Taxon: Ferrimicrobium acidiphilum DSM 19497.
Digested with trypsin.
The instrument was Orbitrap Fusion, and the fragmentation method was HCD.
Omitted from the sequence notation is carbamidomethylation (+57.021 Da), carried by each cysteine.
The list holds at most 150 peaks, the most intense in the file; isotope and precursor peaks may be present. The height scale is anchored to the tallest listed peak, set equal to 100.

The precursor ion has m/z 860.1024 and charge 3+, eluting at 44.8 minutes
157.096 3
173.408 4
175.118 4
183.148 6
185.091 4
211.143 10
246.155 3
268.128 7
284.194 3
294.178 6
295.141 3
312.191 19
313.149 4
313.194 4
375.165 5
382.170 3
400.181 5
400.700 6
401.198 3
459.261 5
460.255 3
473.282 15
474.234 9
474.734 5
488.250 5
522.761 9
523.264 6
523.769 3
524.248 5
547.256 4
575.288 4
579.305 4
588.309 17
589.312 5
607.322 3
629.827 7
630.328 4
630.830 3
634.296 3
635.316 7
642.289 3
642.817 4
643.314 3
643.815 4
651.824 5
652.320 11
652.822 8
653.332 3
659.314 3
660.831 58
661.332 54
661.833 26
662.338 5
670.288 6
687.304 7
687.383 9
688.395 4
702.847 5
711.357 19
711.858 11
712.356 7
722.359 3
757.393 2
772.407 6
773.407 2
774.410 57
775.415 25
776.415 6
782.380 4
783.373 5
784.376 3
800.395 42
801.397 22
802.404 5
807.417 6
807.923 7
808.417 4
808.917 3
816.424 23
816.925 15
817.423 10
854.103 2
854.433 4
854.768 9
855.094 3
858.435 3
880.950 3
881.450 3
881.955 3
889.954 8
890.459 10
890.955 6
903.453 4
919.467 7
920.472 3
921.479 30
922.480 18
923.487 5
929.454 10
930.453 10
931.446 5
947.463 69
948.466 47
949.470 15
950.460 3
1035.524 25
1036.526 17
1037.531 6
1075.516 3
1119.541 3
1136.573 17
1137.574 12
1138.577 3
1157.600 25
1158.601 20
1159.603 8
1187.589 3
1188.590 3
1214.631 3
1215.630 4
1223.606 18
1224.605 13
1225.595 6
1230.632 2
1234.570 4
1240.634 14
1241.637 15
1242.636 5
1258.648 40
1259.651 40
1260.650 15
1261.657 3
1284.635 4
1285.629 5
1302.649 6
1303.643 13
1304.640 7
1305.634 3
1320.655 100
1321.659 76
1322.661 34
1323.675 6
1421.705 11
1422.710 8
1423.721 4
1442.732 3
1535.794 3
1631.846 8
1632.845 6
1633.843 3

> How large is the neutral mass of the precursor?
M = (m/z − 1.00728) × 3 = 2577.285 Da.

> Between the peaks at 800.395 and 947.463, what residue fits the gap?
The gap amounts to 147.068; the matching residue is phenylalanine (F) at residue mass 147.068.

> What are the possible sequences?
PGASPNYIFPLTPSTNFSVDNLAR (high)

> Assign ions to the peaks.
157.096 [int. SP-CO] | 175.118 [y1] | 183.148 [int. PL-CO] | 185.091 [int. SP] | 211.143 [int. PL] | 246.155 [y2] | 295.141 [b4-H2O] | 312.191 [int. PLT] | 313.149 [b4] | 313.194 [int. PLT iso1] | 375.165 [int. PNY] | 400.181 [int. PSTN] | 459.261 [int. FPLT] | 473.282 [y4] | 488.250 [int. PNYI] | 524.248 [b6] | 588.309 [y5] | 589.312 [y5 iso1] | 635.316 [int. PNYIF] | 651.824 [y12-H2O²⁺] | 652.320 [y12-NH3²⁺] | 652.822 [y12-NH3²⁺ iso1] | 659.314 [a7] | 660.831 [y12²⁺] | 661.332 [y12²⁺ iso1] | 661.833 [y12²⁺ iso2] | 662.338 [y12²⁺ iso3] | 670.288 [b7-NH3] | 687.304 [b7] | 687.383 [y6] | 702.847 [y13-NH3²⁺] | 711.357 [y13²⁺] | 711.858 [y13²⁺ iso1] | 712.356 [y13²⁺ iso2] | 757.393 [y7-NH3] | 774.410 [y7] | 775.415 [y7 iso1] | 776.415 [y7 iso2] | 782.380 [b8-H2O] | 783.373 [b8-NH3] | 784.376 [b8-NH3 iso1] | 800.395 [b8] | 801.397 [b8 iso1] | 802.404 [b8 iso2] | 807.417 [y15-H2O²⁺] | 807.923 [y15-H2O²⁺ iso1] | 816.424 [y15²⁺] | 816.925 [y15²⁺ iso1] | 817.423 [y15²⁺ iso2] | 854.103 [prec-H2O³⁺] | 854.433 [prec-H2O³⁺ iso1] | 854.768 [prec-H2O³⁺ iso2] | 855.094 [prec-H2O³⁺ iso3] | 880.950 [y16-H2O²⁺] | 881.450 [y16-H2O²⁺ iso1] | 881.955 [y16-H2O²⁺ iso2] | 889.954 [y16²⁺] | 890.459 [y16²⁺ iso1] | 890.955 [y16²⁺ iso2] | 919.467 [a9] | 920.472 [a9 iso1] | 921.479 [y8] | 922.480 [y8 iso1] | 923.487 [y8 iso2] | 929.454 [b9-H2O] | 930.453 [b9-H2O iso1] | 947.463 [b9] | 948.466 [b9 iso1] | 949.470 [b9 iso2] | 1035.524 [y9] | 1036.526 [y9 iso1] | 1037.531 [y9 iso2] | 1119.541 [y10-NH3] | 1136.573 [y10] | 1137.574 [y10 iso1] | 1138.577 [y10 iso2] | 1157.600 [b11] | 1158.601 [b11 iso1] | 1159.603 [b11 iso2] | 1223.606 [y11] | 1224.605 [y11 iso1] | 1240.634 [b12-H2O] | 1241.637 [b12-NH3] | 1242.636 [b12-NH3 iso1] | 1258.648 [b12] | 1259.651 [b12 iso1] | 1260.650 [b12 iso2] | 1261.657 [b12 iso3] | 1302.649 [y12-H2O] | 1303.643 [y12-NH3] | 1304.640 [y12-NH3 iso1] | 1305.634 [y12-NH3 iso2] | 1320.655 [y12] | 1321.659 [y12 iso1] | 1322.661 [y12 iso2] | 1323.675 [y12 iso3] | 1421.705 [y13] | 1422.710 [y13 iso1] | 1423.721 [y13 iso2] | 1442.732 [b14] | 1631.846 [y15] | 1632.845 [y15 iso1] | 1633.843 [y15 iso2]